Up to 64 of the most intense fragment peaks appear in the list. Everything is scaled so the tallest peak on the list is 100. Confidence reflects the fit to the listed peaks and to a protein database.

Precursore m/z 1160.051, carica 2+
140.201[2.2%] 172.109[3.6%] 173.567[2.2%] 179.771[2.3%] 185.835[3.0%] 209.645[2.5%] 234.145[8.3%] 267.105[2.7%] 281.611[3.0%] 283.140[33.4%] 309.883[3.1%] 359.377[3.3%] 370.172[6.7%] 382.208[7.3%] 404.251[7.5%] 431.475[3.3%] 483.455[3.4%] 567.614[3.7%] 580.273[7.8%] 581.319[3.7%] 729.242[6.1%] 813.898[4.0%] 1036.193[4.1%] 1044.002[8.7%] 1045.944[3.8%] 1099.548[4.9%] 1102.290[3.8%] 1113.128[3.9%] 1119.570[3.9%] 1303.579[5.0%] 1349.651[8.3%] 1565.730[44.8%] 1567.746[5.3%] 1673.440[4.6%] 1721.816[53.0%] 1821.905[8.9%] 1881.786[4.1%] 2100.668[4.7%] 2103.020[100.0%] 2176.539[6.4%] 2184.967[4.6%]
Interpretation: ESPGQVGVSETENSSQDALGLSK (probable, 90%)
Chemical formula: C94H155N27O41 | Monoisotopic mass: 2318.0874 Da | Share of listed intensity explained: 69% | Backbone bonds with an ion: 7 of 22 | Taxon: Mus musculus | Measured neutral mass: 2318.087 Da | Order not fixed by the main ion series: E1-S2, P3-V6, G7-V8, S9-E10, T11-E12, N13-L19, G20-L21, S22-K23
Peak labels: 234.145 y2 | 404.251 y4 | 1119.570 y11 | 1349.651 y13 | 1565.730 y15 | 1721.816 y17 | 2103.020 y21 | 580.273 b6-H2O | 283.140 PGQ internal | 370.172 SPGQ internal | 382.208 PGQV internal

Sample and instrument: Sample organism: Mus musculus. Sample details: material: RNA pull-down eluate from differentiated neuronal cell lysate; extract: desthiobiotinylated RNA affinity purification. Digestion of the proteins employed trypsin. Instrument = Q Exactive HF. The peak lists were processed by MaxQuant, which moves fragments of known charge to their 1+ m/z.